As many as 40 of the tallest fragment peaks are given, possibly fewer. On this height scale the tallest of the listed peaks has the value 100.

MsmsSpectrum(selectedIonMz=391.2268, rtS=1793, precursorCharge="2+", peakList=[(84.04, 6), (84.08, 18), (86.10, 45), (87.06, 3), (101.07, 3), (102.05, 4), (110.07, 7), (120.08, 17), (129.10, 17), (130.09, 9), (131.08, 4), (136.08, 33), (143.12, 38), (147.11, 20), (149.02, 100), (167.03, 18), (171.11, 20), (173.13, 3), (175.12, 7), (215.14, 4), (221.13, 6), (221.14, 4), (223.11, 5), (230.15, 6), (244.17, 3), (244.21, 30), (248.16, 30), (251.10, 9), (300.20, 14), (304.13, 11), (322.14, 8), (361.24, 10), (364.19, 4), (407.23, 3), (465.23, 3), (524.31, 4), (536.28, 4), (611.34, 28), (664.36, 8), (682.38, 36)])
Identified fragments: 147.11 (y1) | 248.16 (y2) | 361.24 (y3) | 524.31 (y4) | 611.34 (y5) | 682.38 (y6) | 171.11 (b2) | 129.10 (y1-H2O) | 130.09 (y1-NH3) | 664.36 (y6-H2O) | 143.12 (a2) | 230.15 (a3) | 215.14 (int IT) | 223.11 (int SY-CO) | 251.10 (int SY) | 304.13 (int ASY-H2O) | 322.14 (int ASY) | 364.19 (int SYI) | 465.23 (int SYIT) | 84.08 (imm(K-NH3)) | 86.10 (imm(L/I)) | 136.08 (imm(Y))
Sequence: VASYITK
Estimated probability: 99%
Mass error: +1.1 ppm; Intensity explained: 61%; Bond coverage: 6 of 6; Protein match: AP-2 complex subunit alpha (EHI_153240, A0A8U0WPD3); Taxon: Entamoeba histolytica; Measured neutral mass: 780.439 Da; Residues whose order the peaks leave open: none

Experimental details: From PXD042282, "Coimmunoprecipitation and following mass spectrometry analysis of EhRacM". Sample from Entamoeba histolytica HM-1:IMSS. Enzyme used for proteolysis: trypsin. What were the spectra measured on? Orbitrap Fusion Lumos.